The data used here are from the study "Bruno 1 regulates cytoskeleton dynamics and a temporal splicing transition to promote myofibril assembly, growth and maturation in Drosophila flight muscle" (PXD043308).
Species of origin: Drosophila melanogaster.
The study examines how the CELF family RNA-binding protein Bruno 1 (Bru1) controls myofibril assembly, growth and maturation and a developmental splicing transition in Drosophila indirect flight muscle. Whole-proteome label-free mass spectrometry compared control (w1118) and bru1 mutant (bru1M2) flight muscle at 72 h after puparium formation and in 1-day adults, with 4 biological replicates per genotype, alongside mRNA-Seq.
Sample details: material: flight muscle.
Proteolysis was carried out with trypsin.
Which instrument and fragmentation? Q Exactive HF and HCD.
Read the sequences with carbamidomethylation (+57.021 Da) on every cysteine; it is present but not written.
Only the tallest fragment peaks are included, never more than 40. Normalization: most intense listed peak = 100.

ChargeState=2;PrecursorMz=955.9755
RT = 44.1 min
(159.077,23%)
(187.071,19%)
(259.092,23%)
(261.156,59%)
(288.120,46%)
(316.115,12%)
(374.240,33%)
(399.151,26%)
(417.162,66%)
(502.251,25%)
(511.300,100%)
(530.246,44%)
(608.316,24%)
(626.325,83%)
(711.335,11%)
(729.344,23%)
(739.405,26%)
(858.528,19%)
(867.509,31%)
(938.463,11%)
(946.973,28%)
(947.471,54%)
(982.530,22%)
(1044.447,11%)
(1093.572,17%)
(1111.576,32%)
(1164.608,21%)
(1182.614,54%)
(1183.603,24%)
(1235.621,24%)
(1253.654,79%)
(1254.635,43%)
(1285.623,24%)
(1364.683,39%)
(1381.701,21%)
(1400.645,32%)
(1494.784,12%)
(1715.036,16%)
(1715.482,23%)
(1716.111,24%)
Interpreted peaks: 261.156 = y2; 374.240 = y3; 511.300 = y4; 626.325 = y5; 739.405 = y6; 867.509 = y7; 982.530 = y8; 1111.576 = y9; 1182.614 = y10; 1253.654 = y11; 1381.701 = y12; 1494.784 = y13; 159.077 = b2; 288.120 = b3; 417.162 = b4; 530.246 = b5; 729.344 = b7; 1044.447 = b10; 1285.623 = b12; 1400.645 = b13; 1093.572 = y9-H2O; 1164.608 = y10-H2O; 1235.621 = y11-H2O; 1364.683 = y12-NH3; 399.151 = b4-H2O; 711.335 = b7-H2O; 502.251 = a5; 946.973 = p-H2O^2; 947.471 = p-NH3^2; 187.071 = int. GE; 259.092 = int. EE; 316.115 = int. GEE
Assignment: TGEELQAAEDKIN[Deamidated]HLNK, 0.99
Modifications: deamidation on N13; Mass error: -0.9 ppm; Backbone bonds with an ion: 14 of 16; Stretches of unproven order: T1-G2, N16-K17